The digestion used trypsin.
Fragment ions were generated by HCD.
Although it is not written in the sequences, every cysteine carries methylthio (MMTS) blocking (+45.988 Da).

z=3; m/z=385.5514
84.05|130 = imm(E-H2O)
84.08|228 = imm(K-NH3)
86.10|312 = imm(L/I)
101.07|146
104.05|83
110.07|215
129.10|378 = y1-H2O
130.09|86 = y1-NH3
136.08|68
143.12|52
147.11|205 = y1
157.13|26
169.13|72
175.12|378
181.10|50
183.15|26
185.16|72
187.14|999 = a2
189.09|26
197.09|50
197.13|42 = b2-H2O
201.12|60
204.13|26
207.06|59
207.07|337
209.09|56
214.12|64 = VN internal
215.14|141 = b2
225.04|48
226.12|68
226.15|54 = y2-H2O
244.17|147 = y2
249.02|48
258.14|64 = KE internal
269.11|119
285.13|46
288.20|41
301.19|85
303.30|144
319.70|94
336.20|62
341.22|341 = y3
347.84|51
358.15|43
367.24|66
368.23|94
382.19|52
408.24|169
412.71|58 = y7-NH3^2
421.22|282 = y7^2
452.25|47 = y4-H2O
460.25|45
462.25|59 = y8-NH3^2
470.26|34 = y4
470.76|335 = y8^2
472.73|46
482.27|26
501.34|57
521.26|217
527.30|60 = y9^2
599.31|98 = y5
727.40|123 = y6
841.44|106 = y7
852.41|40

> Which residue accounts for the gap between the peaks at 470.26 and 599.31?
Gap: 129.05 | Match: glutamate (E) | Residue mass: 129.04

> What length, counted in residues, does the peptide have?
The peptide has 10 residues.

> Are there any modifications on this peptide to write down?
No modification to report.

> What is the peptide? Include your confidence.
TLVNKEEPPK, probability 99%

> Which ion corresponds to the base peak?
Assignment for m/z 187.14: a2, i.e. the first 2 residues (TL), charge 1+, minus CO.

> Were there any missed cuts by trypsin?
1 found, after K5.